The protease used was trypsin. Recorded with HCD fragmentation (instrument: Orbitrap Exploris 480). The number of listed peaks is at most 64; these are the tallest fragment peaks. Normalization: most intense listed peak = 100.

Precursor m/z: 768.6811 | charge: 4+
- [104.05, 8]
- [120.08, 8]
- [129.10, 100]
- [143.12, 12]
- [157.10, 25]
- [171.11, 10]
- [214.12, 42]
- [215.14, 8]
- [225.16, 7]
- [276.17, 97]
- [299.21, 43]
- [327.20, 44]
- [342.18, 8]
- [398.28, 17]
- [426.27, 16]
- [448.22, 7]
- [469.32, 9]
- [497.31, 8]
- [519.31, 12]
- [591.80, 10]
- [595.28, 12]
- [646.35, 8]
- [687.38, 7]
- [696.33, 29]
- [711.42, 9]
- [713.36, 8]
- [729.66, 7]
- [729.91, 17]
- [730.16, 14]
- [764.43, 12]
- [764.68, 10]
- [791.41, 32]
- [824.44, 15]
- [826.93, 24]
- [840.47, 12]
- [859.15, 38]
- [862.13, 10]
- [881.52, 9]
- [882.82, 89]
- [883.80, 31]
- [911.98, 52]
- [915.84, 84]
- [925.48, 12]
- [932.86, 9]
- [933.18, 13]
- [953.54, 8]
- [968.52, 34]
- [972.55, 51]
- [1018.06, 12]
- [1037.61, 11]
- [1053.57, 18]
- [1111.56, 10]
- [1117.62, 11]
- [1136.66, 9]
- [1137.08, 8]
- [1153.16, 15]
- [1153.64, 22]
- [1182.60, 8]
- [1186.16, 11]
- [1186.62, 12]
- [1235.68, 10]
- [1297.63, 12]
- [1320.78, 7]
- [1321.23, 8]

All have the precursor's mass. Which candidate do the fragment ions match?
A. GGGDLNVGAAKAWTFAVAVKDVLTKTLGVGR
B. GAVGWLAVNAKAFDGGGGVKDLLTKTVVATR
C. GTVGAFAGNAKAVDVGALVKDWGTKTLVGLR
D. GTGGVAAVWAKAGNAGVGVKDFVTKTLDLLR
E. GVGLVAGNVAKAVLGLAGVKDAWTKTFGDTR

Select E (GVGLVAGNVAKAVLGLAGVKDAWTKTFGDTR). Number of matched b and y ions: 2 for A, 2 for B, 0 for C, 1 for D and 33 for E.

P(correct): 99%
Fragment assignments: [(129.10, "a2"), (276.17, "y2"), (882.82, "y26 3+"), (915.84, "y27 3+"), (911.98, "y17 2+"), (972.55, "y29 3+"), (327.20, "b4"), (299.21, "a4"), (214.12, "b3"), (859.15, "y25 3+"), (968.52, "y18 2+"), (791.41, "y14 2+"), (696.33, "y6"), (157.10, "b2"), (826.93, "y15 2+"), (1053.57, "y20 2+"), (398.28, "a5"), (729.91, "y29 4+ isotope"), (426.27, "b5"), (824.44, "y7"), (1153.16, "y22 2+"), (730.16, "y29 4+ 2nd isotope"), (595.28, "y5"), (1018.06, "y19 2+"), (925.48, "y8"), (1297.63, "y11"), (764.43, "precursor-NH3 4+"), (143.12, "internal-GL-CO"), (519.31, "b12 2+"), (1037.61, "b12"), (1117.62, "y21 2+"), (591.80, "y10 2+"), (764.68, "precursor-NH3 4+ isotope"), (1111.56, "y9"), (171.11, "internal-GL"), (1136.66, "b13"), (932.86, "b29 3+"), (469.32, "a6"), (120.08, "imm(F)"), (342.18, "internal-VAGN"), (713.36, "y12 2+"), (497.31, "b6"), (1182.60, "y10"), (953.54, "y28 3+"), (448.22, "y4"), (729.66, "y29 4+")]